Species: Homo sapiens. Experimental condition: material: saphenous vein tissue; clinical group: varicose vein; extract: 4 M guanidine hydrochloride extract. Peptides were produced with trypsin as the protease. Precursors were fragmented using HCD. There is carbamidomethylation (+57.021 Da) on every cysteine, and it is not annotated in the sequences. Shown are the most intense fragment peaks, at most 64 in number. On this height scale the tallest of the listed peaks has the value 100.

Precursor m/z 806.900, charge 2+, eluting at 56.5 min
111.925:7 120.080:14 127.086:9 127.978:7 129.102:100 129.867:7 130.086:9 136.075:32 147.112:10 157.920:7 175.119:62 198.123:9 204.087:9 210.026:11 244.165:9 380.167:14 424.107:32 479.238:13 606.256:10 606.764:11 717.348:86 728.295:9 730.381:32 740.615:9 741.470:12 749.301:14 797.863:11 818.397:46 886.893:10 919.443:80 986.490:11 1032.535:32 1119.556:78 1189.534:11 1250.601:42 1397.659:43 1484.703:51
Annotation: [(175.119, "y1"), (717.348, "y6"), (818.397, "y7"), (919.443, "y8"), (1032.535, "y9"), (1119.556, "y10"), (1250.601, "y11"), (1397.659, "y12"), (1484.703, "y13"), (198.123, "b2-H2O"), (120.080, "Imm-F")]
What it could be:
1. KSFMSLTTPTQSER | near certain, 99%
Formula: C68H113N19O24S
Calculated mass: 1611.7927 Da
Backbone bonds with an ion: 9 of 13
Source protein: Versican core protein (VCAN, P13611)